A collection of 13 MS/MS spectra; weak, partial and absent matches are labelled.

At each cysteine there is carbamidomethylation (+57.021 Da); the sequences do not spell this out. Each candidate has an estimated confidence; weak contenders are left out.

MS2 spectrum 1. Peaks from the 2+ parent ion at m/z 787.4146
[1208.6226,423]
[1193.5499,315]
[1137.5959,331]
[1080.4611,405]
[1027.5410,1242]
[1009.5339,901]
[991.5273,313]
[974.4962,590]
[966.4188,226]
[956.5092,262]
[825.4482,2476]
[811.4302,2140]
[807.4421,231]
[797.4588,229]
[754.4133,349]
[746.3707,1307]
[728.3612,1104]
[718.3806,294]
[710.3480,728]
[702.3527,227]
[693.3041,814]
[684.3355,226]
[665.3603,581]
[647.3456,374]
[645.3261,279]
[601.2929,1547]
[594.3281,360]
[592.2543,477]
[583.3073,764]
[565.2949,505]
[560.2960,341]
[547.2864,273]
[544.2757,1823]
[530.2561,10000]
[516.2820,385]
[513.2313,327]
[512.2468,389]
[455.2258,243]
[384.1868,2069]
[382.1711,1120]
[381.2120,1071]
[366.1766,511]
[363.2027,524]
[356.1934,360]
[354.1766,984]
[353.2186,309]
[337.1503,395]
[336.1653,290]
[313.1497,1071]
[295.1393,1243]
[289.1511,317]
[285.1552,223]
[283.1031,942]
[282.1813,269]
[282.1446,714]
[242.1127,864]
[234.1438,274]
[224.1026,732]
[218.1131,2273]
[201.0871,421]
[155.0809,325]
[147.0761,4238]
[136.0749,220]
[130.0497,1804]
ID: no peptide assigned

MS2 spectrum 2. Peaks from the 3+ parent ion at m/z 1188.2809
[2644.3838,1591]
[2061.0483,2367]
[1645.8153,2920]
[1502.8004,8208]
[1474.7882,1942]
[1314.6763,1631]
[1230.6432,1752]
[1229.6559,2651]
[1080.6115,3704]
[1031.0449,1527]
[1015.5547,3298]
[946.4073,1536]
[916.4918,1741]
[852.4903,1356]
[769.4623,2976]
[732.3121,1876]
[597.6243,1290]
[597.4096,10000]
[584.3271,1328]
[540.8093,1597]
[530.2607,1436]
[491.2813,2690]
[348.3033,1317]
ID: unknown

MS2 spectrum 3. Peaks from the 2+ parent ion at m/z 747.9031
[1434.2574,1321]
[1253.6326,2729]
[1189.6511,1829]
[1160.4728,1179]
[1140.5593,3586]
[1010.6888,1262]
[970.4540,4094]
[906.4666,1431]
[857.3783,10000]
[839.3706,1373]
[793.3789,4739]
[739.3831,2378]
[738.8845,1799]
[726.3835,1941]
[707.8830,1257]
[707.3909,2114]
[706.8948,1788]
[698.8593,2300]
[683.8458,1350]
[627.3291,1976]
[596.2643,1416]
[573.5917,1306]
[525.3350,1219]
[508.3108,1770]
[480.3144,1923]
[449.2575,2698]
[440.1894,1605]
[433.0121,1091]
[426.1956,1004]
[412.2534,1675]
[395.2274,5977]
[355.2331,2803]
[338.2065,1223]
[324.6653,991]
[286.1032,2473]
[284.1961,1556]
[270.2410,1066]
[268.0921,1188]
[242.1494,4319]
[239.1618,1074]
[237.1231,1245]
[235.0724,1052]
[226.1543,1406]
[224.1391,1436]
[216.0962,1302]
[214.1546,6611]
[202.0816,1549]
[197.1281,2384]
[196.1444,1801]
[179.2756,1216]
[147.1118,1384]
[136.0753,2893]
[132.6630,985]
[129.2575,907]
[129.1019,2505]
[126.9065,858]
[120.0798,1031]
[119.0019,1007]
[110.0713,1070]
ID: QLLGLLPEHM(+15.99)AEK
How sure: very strong
Fragment matches: H immonium = 110.07 | y(1)-H2O+ = 129.10 | y(1)+ = 147.11 | a(2)+ = 214.15 | b(2)-H2O+ = 224.14 | b(2)+ = 242.15 | int. LLG = 284.20 | b(3)-NH3+ = 338.21 | b(3)+ = 355.23 | b(4)-NH3+ = 395.23 | b(4)+ = 412.25 | b(5)-NH3+ = 508.31 | b(5)+ = 525.34 | y(11)++ = 627.33 | parent-H2O++ = 738.88 | parent-NH3++ = 739.38 | y(7)-CH4SO+ = 793.38 | y(7)-H2O+ = 839.37 | y(7)+ = 857.38 | y(8)-CH4SO+ = 906.47 | y(8)+ = 970.45 | y(10)+ = 1140.56 | y(11)-CH4SO+ = 1189.65 | y(11)+ = 1253.63

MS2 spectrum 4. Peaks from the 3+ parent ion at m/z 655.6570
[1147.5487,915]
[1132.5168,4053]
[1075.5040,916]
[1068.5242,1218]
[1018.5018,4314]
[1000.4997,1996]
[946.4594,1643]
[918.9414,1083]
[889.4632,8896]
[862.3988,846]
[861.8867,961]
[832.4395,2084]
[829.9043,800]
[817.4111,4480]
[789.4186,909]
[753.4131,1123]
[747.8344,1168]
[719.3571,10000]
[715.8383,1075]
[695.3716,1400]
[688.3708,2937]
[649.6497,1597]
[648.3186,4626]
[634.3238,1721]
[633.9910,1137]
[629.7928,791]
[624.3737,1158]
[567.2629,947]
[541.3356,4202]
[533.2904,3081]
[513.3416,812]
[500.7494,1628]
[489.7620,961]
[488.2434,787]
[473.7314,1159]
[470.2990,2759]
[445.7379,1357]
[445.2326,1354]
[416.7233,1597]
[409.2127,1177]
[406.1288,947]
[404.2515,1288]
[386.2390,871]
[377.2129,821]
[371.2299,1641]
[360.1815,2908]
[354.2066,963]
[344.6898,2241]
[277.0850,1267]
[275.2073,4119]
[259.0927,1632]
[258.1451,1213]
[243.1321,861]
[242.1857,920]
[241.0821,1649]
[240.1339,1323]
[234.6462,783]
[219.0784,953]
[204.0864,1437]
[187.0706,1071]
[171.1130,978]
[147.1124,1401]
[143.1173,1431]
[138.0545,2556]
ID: KLEVAM(+15.99)EEEGLADEEKK with an M+1 precursor
How sure: very strong
Fragment matches: int. VA-CO = 143.12 | y(1)+ = 147.11 | int. VA = 171.11 | int. EG = 187.07 | int. AM(+15.99) = 219.08 | int. EE-H2O = 241.08 | b(2)+ = 242.19 | int. LE = 243.13 | y(4)-H2O++ = 258.15 | int. EE = 259.09 | y(2)+ = 275.21 | int. M(+15.99)E = 277.09 | b(6)++ = 344.69 | b(3)-NH3+ = 354.21 | y(6)++ = 360.18 | b(3)+ = 371.23 | y(3)-H2O+ = 386.24 | y(3)+ = 404.25 | int. M(+15.99)EE = 406.13 | b(7)++ = 409.21 | y(7)++ = 416.72 | y(8)++ = 445.23 | y(8)++ isotope = 445.74 | b(4)+ = 470.30 | b(8)++ = 473.73 | y(9)-H2O++ = 500.75 | a(5)+ = 513.34 | y(4)+ = 533.29 | b(5)+ = 541.34 | b(6)-CH4SO+ = 624.37 | y(11)-H2O++ = 629.79 | parent-CH4SO+++ = 633.99 | parent-CH4SO+++ isotope = 634.32 | y(5)+ = 648.32 | parent-NH3+++ = 649.65 | b(6)+ = 688.37 | y(13)-CH4SO++ = 715.84 | y(6)+ = 719.36 | y(13)++ = 747.83 | b(7)-CH4SO+ = 753.41 | a(7)+ = 789.42 | b(7)+ = 817.41 | y(7)+ = 832.44 | y(15)++ = 861.89 | y(15)++ isotope = 862.40 | y(8)+ = 889.46 | b(8)+ = 946.46 | y(9)-H2O+ = 1000.50 | y(9)+ = 1018.50 | b(10)-CH4SO+ = 1068.52 | b(9)+ = 1075.50 | b(10)+ = 1132.52 | y(10)+ = 1147.55

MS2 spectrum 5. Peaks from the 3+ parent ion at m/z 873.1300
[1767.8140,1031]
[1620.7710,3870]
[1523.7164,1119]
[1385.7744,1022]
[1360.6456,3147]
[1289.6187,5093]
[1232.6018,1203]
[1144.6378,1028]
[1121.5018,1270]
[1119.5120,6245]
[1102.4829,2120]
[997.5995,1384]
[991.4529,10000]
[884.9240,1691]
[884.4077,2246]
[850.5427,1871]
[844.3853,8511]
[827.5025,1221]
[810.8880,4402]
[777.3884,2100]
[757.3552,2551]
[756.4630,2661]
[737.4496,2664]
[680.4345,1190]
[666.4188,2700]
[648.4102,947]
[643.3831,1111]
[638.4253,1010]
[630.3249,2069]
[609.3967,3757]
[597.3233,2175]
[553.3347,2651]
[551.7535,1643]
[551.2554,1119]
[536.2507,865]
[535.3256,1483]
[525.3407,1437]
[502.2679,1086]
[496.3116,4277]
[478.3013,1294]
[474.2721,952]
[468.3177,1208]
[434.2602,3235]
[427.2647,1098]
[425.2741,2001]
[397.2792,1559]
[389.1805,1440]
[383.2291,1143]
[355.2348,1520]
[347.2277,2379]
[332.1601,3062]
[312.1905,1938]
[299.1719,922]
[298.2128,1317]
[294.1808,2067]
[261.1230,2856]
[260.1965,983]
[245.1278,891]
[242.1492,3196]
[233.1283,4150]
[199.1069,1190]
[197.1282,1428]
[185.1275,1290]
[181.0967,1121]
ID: GLAPTLIAIFPYAGLQFSCYSSLK
How sure: very strong
Fragment matches: int. PT-H2O = 181.10 | int. LA = 185.13 | int. PT = 199.11 | int. PY-CO = 233.13 | b(3)+ = 242.15 | int. FP = 245.13 | y(2)+ = 260.20 | int. PY = 261.12 | int. PTL-H2O = 294.18 | int. LIA = 298.21 | int. GLQ = 299.17 | int. PTL = 312.19 | int. PYA = 332.16 | y(3)+ = 347.23 | int. LAPT = 383.23 | int. PYAG = 389.18 | int. PTLI = 425.27 | y(4)+ = 434.26 | int. PTLIA = 496.31 | int. PYAGL = 502.27 | a(6)+ = 525.34 | b(6)-H2O+ = 535.33 | y(9)-H2O++ = 551.26 | y(9)-NH3++ = 551.75 | b(6)+ = 553.33 | y(5)+ = 597.32 | int. PTLIAI = 609.40 | int. PYAGLQ = 630.32 | a(7)+ = 638.43 | b(7)-H2O+ = 648.41 | b(7)+ = 666.42 | b(8)+ = 737.45 | y(6)+ = 757.36 | y(14)++ = 810.89 | y(7)+ = 844.39 | b(9)+ = 850.54 | y(8)+ = 991.45 | b(10)+ = 997.60 | y(9)-NH3+ = 1102.48 | y(9)+ = 1119.51 | y(10)+ = 1232.60 | y(11)+ = 1289.62 | y(12)+ = 1360.65 | b(14)+ = 1385.77 | y(13)+ = 1523.72 | y(14)+ = 1620.77

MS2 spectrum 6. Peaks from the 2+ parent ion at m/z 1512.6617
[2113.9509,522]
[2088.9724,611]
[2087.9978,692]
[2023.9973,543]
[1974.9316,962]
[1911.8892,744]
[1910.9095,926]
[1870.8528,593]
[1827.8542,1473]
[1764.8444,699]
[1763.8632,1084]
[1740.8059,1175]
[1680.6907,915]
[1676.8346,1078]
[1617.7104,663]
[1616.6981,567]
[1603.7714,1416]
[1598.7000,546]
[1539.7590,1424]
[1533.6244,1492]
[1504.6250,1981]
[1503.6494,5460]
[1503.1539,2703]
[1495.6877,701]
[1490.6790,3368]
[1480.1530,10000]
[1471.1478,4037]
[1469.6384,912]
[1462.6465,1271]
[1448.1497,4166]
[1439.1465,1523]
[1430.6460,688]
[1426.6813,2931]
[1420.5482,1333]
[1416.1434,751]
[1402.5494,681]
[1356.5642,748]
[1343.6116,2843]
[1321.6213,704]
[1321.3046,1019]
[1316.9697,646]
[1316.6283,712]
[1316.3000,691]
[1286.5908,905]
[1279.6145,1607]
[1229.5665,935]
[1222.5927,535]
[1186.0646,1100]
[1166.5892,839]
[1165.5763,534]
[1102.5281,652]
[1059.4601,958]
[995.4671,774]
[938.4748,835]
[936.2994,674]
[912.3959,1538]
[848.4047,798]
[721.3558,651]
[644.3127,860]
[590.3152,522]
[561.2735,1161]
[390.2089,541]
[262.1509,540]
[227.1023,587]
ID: no reliable match

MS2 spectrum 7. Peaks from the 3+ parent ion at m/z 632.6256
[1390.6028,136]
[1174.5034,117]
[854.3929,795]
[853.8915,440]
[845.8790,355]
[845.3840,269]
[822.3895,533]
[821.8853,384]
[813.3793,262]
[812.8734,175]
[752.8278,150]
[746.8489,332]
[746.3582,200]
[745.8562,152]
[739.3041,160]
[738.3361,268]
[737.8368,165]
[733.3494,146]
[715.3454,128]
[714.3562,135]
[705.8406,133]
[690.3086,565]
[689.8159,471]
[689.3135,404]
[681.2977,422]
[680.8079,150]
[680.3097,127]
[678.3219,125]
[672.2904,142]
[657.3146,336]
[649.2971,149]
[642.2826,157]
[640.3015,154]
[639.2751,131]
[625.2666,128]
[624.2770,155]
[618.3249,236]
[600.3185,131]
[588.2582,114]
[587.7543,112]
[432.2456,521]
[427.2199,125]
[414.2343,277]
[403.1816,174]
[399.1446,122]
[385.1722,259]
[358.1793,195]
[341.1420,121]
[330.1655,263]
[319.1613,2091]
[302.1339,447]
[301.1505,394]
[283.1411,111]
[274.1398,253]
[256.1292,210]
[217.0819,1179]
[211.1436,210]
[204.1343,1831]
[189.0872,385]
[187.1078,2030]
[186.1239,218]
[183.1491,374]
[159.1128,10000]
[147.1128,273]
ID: unknown

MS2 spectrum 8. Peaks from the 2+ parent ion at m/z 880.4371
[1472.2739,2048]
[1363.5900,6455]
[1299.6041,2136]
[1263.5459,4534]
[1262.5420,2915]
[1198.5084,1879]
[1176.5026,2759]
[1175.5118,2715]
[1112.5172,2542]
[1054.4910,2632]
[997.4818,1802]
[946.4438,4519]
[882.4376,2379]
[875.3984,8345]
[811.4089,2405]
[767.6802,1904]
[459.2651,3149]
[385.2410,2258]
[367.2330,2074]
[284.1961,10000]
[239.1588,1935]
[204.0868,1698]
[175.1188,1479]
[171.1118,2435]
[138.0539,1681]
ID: (+42.01)-KLIT(+79.97)SQRLLWGS(+79.97)R
How sure: weak
Could also be: (+42.01)-KLITS(+79.97)QRLLWGS(+79.97)R (weak)
Fragment matches, taking the likeliest candidate: b(1)+ = 171.11 | y(1)+ = 175.12 | b(2)+ = 284.20 | y(10)+ = 1363.59

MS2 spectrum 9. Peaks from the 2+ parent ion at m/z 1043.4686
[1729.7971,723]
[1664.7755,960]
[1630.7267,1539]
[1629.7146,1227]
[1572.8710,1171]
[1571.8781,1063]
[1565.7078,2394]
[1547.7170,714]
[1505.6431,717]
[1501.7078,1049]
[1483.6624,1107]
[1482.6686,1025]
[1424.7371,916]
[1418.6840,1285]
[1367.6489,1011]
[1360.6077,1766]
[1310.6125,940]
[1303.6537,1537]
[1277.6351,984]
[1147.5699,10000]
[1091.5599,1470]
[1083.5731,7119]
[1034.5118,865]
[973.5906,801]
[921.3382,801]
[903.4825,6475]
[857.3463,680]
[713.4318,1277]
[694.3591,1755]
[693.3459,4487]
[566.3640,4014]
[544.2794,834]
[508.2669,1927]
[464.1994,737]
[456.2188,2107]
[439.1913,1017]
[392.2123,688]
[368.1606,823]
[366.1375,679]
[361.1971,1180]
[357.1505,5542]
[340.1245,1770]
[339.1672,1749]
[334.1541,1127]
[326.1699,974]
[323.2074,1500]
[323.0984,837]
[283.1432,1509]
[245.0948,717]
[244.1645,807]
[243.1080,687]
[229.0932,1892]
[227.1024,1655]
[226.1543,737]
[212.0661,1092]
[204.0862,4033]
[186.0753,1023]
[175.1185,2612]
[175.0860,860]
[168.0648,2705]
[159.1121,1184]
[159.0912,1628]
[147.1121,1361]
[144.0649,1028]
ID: NNQVM(+15.99)DGYPM(+15.99)PIGQFWR with an M+1 precursor
How sure: very strong
Fragment matches: W immonium = 159.09 | y(1)+ = 175.12 | b(2)-NH3+ = 212.07 | b(2)+ = 229.09 | int. NQ = 243.11 | int. PM(+15.99) = 245.09 | int. FW = 334.15 | b(3)-NH3+ = 340.12 | b(3)+ = 357.15 | y(2)+ = 361.20 | b(4)-NH3+ = 439.19 | b(4)+ = 456.22 | y(3)+ = 508.27 | y(5)+ = 693.35 | y(5)+ isotope = 694.36 | y(7)+ = 903.48 | b(8)-NH3+ = 921.34 | y(9)-CH4SO+ = 1083.57 | y(9)+ = 1147.57 | y(11)-CH4SO+ = 1303.65 | y(11)+ = 1367.65 | y(12)-CH4SO+ = 1418.68 | y(12)+ = 1482.67 | y(12)+ isotope = 1483.66 | y(13)-CH4SO+ = 1565.71 | y(13)+ = 1629.71 | y(13)+ isotope = 1630.73 | y(14)-CH4SO+ = 1664.78

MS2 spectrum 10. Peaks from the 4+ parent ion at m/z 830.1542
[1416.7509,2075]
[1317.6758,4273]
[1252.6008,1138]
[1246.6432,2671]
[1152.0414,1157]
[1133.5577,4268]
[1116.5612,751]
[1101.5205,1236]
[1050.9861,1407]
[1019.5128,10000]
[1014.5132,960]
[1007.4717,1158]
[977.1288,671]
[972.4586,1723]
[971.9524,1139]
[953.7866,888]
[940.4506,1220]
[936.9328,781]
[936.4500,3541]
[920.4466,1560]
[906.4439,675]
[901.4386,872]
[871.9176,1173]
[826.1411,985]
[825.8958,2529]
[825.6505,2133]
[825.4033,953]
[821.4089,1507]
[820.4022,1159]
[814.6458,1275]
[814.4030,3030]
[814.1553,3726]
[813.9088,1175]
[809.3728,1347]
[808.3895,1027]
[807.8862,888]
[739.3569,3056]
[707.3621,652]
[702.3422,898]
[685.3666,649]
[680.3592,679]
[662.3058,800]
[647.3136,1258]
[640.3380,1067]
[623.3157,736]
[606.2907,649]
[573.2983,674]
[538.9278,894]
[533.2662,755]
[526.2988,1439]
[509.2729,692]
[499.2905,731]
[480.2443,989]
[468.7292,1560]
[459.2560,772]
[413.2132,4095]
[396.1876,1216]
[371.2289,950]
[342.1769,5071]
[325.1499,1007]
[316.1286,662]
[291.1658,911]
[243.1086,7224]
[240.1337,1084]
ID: KEIQWESLTTSAAEGAHPSPLM(+15.99)PHENPASGK with an M+1 precursor
How sure: very strong
Fragment matches: b(2)-H2O+ = 240.13 | y(3)+ = 291.17 | b(3)+ = 371.23 | y(5)+ = 459.26 | y(9)++ = 468.73 | b(4)+ = 499.29 | y(15)+++ = 538.93 | y(6)+ = 573.30 | y(12)++ = 647.31 | b(5)+ = 685.37 | y(7)+ = 702.34 | y(14)-CH4SO++ = 707.36 | y(14)++ = 739.36 | y(15)++ = 807.89 | y(15)++ isotope = 808.39 | parent-CH4SO++++ = 813.91 | parent-CH4SO++++ isotope = 814.16 | b(6)+ = 814.40 | parent-H2O++++ = 825.40 | parent-NH3++++ = 825.65 | parent-NH3++++ isotope = 825.90 | parent-NH3++++ 2nd isotope = 826.14 | y(17)++ = 871.92 | b(7)+ = 901.44 | b(17)++ = 920.45 | y(9)+ = 936.45 | y(19)++ = 971.95 | y(19)++ isotope = 972.46 | y(20)++ = 1007.47 | b(8)+ = 1014.51 | y(21)++ = 1050.99 | y(22)++ = 1101.52 | y(23)++ = 1152.04

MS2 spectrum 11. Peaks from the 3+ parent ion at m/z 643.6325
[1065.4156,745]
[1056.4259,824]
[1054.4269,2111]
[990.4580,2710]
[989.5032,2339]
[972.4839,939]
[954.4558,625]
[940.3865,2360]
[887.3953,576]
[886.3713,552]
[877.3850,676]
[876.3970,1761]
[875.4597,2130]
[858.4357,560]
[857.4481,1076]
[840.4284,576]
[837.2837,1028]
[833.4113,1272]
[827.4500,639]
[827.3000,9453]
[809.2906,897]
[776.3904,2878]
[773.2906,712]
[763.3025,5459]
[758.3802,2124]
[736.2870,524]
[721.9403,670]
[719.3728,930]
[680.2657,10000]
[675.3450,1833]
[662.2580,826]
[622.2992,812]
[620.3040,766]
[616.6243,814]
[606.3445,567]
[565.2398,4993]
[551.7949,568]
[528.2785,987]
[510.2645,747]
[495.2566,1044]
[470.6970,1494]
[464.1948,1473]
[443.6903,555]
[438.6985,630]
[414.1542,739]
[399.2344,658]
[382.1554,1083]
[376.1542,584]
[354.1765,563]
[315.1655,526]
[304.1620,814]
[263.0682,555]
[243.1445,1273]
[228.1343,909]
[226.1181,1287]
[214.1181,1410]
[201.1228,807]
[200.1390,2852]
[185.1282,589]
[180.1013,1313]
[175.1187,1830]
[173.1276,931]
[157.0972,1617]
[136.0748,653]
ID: GVNKEFTVNIM(+15.99)DTCER
How sure: very strong
Fragment matches: b(2)+ = 157.10 | int. TV-CO = 173.13 | y(1)+ = 175.12 | int. NI-CO = 200.14 | int. TV = 201.12 | int. VN = 214.12 | int. NI = 228.13 | a(3)+ = 243.14 | int. M(+15.99)D = 263.07 | y(2)+ = 304.16 | int. TVN = 315.17 | int. IM(+15.99)D = 376.15 | y(6)-CH4SO++ = 382.16 | b(4)+ = 399.23 | y(6)++ = 414.15 | y(7)-CH4SO++ = 438.70 | y(3)+ = 464.19 | y(7)++ = 470.70 | b(9)++ = 495.26 | b(5)-H2O+ = 510.26 | b(5)+ = 528.28 | b(10)++ = 551.79 | y(4)+ = 565.24 | parent-CH4SO+++ = 622.30 | y(5)-H2O+ = 662.26 | b(6)+ = 675.35 | y(5)+ = 680.27 | b(7)-H2O+ = 758.38 | y(6)-CH4SO+ = 763.30 | b(7)+ = 776.39 | y(6)-H2O+ = 809.29 | y(6)+ = 827.30 | b(8)-H2O+ = 857.45 | b(8)-NH3+ = 858.44 | b(8)+ = 875.46 | y(7)-CH4SO+ = 876.40 | y(7)+ = 940.39 | b(9)-NH3+ = 972.48 | b(9)+ = 989.50 | y(8)+ = 1054.43

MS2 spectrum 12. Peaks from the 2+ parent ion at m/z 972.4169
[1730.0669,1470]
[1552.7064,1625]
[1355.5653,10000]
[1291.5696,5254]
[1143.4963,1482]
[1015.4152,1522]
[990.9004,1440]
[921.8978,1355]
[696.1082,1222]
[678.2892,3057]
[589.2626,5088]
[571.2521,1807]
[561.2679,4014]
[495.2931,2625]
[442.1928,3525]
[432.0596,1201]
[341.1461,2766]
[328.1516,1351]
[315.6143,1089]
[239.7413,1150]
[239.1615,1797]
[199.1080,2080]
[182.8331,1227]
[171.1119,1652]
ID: not identified

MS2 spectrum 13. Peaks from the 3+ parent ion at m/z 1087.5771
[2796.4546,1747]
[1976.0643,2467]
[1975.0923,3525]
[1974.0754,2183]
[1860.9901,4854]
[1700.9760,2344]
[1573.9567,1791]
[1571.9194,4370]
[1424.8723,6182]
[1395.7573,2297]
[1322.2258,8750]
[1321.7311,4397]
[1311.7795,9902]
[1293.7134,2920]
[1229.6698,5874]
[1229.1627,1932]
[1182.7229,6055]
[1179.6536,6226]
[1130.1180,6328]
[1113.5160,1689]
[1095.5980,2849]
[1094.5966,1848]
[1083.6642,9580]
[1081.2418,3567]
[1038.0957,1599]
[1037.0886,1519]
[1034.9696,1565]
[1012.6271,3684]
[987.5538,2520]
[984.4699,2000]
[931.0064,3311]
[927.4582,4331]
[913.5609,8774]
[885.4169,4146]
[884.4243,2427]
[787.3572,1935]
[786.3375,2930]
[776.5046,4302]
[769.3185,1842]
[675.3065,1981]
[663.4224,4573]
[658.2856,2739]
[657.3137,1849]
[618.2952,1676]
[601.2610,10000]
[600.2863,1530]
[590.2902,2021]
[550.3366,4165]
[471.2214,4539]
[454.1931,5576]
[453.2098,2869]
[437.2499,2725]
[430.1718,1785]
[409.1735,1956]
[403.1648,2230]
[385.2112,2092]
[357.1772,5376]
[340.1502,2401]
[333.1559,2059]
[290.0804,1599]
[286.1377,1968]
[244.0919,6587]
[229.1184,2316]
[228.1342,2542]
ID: QDLNFGQVVADVLCEFLEVAVHLILYVR with an M+1 precursor
How sure: strong
Could also be: QDLNFGQ(+0.98)VVADVLCEFLEVAVHLILYVR (very weak)
Fragment matches, taking the likeliest candidate: int. LN = 228.13 | int. DL = 229.12 | b(2)+ = 244.09 | int. VAD = 286.14 | int. CE = 290.08 | int. FGQ = 333.16 | b(3)-NH3+ = 340.15 | b(3)+ = 357.18 | int. VVAD = 385.21 | int. LCE = 403.16 | y(3)+ = 437.25 | b(4)-H2O+ = 453.21 | b(4)-NH3+ = 454.19 | b(4)+ = 471.22 | y(4)+ = 550.34 | a(5)+ = 590.29 | b(5)-H2O+ = 600.29 | b(5)-NH3+ = 601.26 | b(5)+ = 618.30 | b(6)-H2O+ = 657.31 | b(6)-NH3+ = 658.29 | y(5)+ = 663.42 | b(6)+ = 675.31 | y(6)+ = 776.50 | b(7)-NH3+ = 786.34 | b(8)-H2O+ = 884.42 | b(8)-NH3+ = 885.42 | y(7)+ = 913.56 | y(15)++ = 931.01 | b(9)-NH3+ = 984.47 | y(16)++ = 987.55 | y(8)+ = 1012.63 | y(17)++ = 1037.09 | parent-H2O+++ = 1081.24 | y(9)+ = 1083.66 | y(18)++ = 1094.60 | y(19)++ = 1130.12 | y(20)++ = 1179.65 | y(10)+ = 1182.72 | y(21)++ = 1229.16 | y(21)++ isotope = 1229.67 | y(11)+ = 1311.78 | y(23)++ = 1321.73 | y(23)++ isotope = 1322.23 | y(12)+ = 1424.87 | y(13)+ = 1571.92 | y(14)+ = 1700.98 | y(15)+ = 1860.99 | y(16)+ = 1974.08 | y(16)+ isotope = 1975.09 | y(16)+ 2nd isotope = 1976.06

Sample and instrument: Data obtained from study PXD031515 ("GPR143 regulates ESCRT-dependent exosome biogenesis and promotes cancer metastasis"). Biological source: Homo sapiens. Instrument of acquisition: Q Exactive.